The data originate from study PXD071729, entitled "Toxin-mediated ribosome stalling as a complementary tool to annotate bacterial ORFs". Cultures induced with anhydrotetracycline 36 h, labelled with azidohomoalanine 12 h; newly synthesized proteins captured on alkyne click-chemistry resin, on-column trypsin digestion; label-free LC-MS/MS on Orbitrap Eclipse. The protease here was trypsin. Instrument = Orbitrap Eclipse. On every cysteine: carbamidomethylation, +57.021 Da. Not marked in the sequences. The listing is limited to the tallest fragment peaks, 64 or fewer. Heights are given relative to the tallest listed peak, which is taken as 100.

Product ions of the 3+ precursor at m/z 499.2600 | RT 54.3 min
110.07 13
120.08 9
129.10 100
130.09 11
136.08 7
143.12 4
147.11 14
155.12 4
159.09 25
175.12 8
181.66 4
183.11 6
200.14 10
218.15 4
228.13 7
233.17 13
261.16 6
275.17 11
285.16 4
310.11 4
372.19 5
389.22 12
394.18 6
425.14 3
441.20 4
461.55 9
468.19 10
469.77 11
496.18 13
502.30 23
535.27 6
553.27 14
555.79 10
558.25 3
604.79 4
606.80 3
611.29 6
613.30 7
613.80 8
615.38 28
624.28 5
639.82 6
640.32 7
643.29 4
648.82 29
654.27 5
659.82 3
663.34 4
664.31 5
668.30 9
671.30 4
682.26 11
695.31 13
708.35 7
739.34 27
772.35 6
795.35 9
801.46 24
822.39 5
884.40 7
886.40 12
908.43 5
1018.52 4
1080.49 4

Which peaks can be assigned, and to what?
147.11	y1 +K
218.15	y2 +A
275.17	y3 +G
389.22	y4 +N
502.30	y5 +L
615.38	y6 +I
801.46	y7 +W
469.77	y8^2 +H
555.79	y10^2 +GD
613.30	y11^2 +D
648.82	y12^2 +A
200.14	b2 +AK
558.25	b6
695.31	b7 +H
441.20	b8^2 +W
639.82	b12^2
129.10	y1-H2O
130.09	y1-NH3
372.19	y4-NH3
604.79	y11-NH3^2
183.11	b2-NH3
228.13	internal LN
285.16	internal LNG
310.11	internal GDH
425.14	internal DGDH
110.07	imm H
159.09	imm W
613.80	y11^2 13C
640.32	b12^2 13C

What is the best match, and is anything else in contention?
1. AKADGDHWILNGAK (confidence 0.99)

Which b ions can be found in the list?
b2, b6, b7, b8 and b12.